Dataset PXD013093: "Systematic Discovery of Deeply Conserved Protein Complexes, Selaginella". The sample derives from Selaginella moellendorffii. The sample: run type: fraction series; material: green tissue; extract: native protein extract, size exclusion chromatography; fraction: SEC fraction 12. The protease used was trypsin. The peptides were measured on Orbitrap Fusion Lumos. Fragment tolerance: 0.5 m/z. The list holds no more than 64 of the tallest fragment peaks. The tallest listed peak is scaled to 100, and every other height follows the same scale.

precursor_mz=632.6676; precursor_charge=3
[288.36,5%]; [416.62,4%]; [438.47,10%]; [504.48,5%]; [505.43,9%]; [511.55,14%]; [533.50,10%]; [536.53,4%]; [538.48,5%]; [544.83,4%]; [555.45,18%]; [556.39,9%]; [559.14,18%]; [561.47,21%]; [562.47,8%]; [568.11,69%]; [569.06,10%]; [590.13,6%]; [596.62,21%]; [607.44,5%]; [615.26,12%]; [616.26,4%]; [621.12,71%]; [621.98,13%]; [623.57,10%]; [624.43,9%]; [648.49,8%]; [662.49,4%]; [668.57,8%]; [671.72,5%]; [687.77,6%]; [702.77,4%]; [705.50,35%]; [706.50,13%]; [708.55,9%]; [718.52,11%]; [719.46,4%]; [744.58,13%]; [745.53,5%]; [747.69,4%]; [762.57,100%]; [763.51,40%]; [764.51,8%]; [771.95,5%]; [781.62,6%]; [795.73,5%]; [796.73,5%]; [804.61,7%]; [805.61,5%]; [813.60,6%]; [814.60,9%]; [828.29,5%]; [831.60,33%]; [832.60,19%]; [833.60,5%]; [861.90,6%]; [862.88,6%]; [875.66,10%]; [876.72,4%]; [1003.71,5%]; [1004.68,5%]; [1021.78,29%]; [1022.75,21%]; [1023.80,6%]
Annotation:
mz,ion
288.36,y2 +IR
504.48,y4 +TD
561.47,y5 +G
648.49,y6 +S
705.50,y7 +G
762.57,y8 +G
875.66,y9 +I
438.47,y9^2
533.50,y10^2 +W(+3.99)
590.13,y11^2 +I
671.72,y12^2 +Y
828.29,y15^2 +IAE
555.45,b5
718.52,b6 +Y
831.60,b7 +I
1021.78,b8 +W(+3.99)
511.55,b8^2
568.11,b9^2 +I
596.62,b10^2 +G
668.57,b12^2 +GS
747.69,b14^2 +GT
538.48,b5-17
813.60,b7-18
814.60,b7-17
1003.71,b8-18
559.14,b9-18^2
556.39,b5 iso1
562.47,y5 iso1
706.50,y7 iso1
719.46,b6 iso1
763.51,y8 iso1
832.60,b7 iso1
876.72,y9 iso1
1022.75,b8 iso1
Peptide: QIIAEYIW(+3.99)IGGSGTDIR
Assignment confidence: 90%
Mods: oxidation to kynurenine on W8
Explained intensity: 69%
Bonds covered: 12 of 16
Precursor neutral mass: 1894.981 Da